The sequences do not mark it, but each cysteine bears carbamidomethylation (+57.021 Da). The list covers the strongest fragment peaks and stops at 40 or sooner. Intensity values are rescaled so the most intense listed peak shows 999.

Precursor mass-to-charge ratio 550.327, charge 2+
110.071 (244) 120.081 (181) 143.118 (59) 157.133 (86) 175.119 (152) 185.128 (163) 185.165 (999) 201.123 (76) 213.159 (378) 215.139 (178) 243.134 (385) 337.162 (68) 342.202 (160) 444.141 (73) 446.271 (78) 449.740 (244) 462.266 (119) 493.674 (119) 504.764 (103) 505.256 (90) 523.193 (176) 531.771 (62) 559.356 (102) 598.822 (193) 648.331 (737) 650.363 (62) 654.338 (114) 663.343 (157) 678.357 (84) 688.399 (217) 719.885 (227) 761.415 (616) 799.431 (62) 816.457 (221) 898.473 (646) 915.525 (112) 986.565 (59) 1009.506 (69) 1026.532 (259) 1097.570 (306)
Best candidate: LAVQEILASR [90%]
Modifications: none | Calculated mass: 1098.6397 Da | Share of listed intensity explained: 15% | Species: Bos taurus | Neutral mass: 1098.639 Da
Labelled peaks: 175.119 = y1, 446.271 = y4, 559.356 = y5, 688.399 = y6, 816.457 = y7, 915.525 = y8, 986.565 = y9, 185.128 = b2, 799.431 = y7-NH3, 157.133 = a2
Likely co-fragmented peptide: LVLEVAQHLGESTVR [z=3] - 213.159 = b2, 462.266 = y4, 648.331 = y6, 761.415 = y7, 898.473 = y8, 1026.532 = y9, 1097.570 = y10

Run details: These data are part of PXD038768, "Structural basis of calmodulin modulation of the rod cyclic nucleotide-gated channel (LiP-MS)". Sample: Bos taurus. Sample details: material: rod outer segment membranes. For digestion, trypsin was used. Which instrument and fragmentation? Orbitrap Exploris 480 and HCD.